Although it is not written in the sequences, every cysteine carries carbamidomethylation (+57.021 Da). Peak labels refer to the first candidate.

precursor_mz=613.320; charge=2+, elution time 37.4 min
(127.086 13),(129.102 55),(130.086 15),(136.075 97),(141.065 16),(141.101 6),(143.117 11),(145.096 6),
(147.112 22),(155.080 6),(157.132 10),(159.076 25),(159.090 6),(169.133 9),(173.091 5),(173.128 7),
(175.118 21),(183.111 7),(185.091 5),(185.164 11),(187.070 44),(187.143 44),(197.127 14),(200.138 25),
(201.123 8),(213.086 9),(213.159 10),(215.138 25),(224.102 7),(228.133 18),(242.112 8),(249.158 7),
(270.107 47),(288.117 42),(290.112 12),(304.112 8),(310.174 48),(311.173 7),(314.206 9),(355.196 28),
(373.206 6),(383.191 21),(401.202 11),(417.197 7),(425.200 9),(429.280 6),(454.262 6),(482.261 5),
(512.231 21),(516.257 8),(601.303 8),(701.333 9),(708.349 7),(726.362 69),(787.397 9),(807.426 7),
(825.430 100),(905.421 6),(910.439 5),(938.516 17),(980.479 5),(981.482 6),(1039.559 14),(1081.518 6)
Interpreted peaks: y1 = 147.112, y2 = 310.174, y3 = 425.200, y4 = 512.231, y6 = 726.362, y7 = 825.430, y8 = 938.516, y9 = 1039.559, b2 = 187.070, b3 = 288.117, b4 = 401.202, y1-H2O = 129.102, y1-NH3 = 130.086, y6-H2O = 708.349, y7-H2O = 807.426, b3-H2O = 270.107, b4-H2O = 383.191, b5-H2O = 482.261, a2 = 159.076, a4 = 373.206, int IV-CO = 185.164, int TI-CO = 187.143, int TI-H2O = 197.127, int IV = 213.159, int TI = 215.138, int TSD = 304.112, int TIV = 314.206, int LTSD = 417.197, immonium Y = 136.075
Possible sequences:
* GETIVLTSDYK (0.99)
Calculated monoisotopic mass: 1224.6238 Da
Explained intensity: 71%
Source protein: Pyruvate kinase (PK3, Q2TSW8)
Location: 118-128
Species: Phaeodactylum tricornutum

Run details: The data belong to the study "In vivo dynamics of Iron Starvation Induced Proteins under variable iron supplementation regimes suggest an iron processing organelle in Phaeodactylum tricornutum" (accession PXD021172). Sample species: Phaeodactylum tricornutum. Experimental condition: material: cells. The proteins had been digested by trypsin. Run on Q Exactive Plus.